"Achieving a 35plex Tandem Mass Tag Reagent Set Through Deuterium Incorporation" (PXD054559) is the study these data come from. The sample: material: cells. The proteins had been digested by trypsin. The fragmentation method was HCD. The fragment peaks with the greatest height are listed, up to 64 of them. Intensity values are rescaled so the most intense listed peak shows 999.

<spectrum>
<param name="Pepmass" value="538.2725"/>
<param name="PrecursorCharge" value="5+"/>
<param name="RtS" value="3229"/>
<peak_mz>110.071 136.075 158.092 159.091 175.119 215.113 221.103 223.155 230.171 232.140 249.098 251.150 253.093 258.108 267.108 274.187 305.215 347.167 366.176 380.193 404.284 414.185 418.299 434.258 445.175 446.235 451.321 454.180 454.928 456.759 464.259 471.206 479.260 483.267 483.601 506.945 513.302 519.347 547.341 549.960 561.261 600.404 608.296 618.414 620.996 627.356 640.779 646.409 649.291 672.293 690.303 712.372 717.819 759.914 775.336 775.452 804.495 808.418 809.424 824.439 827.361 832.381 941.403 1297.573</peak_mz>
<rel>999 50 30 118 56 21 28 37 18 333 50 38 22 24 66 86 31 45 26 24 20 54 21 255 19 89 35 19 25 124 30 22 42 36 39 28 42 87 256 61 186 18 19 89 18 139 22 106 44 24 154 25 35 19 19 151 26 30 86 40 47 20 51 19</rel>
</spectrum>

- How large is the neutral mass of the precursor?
  Using (m/z − 1.00728) × 5, the mass is 2686.326 Da.

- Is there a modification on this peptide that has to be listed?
  Yes - a TMTpro tag on the N-terminus.

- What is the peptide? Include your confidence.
  [TMTpro]-EIVEHLLDHGAEVNHEDVDGR
Estimated probability: 99%

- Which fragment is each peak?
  {"110.07": "imm(H)", "158.09": "y1-NH3", "175.12": "y1", "215.11": "y2-NH3", "223.16": "int HL-CO", "232.14": "y2", "249.10": "int EH-H2O", "251.15": "int HL", "253.09": "int DH", "258.11": "int GAE", "267.11": "int EH", "305.22": "whole tag", "347.17": "y3", "366.18": "int VEH", "380.19": "int EHL", "414.19": "y7(2+)", "434.26": "b1", "446.24": "y4", "456.76": "b5(2+)", "464.26": "b9(3+)", "471.21": "y8(2+)", "479.26": "int IVEH", "483.27": "b10(3+)", "483.60": "b10(3+) iso1", "506.95": "b11(3+)", "513.30": "b6(2+)", "519.35": "a2", "547.34": "b2", "549.96": "b12(3+)", "561.26": "y5", "618.41": "a3", "621.00": "b14(3+)", "627.36": "b8(2+)", "640.78": "y12-NH3(2+)", "646.41": "b3", "649.29": "y12(2+)", "672.29": "y6-H2O", "690.30": "y6", "717.82": "y13(2+)", "759.91": "b11(2+)", "775.34": "y14(2+)", "775.45": "b4", "824.44": "b12(2+)", "827.36": "y7", "941.40": "y8", "1297.57": "y12"}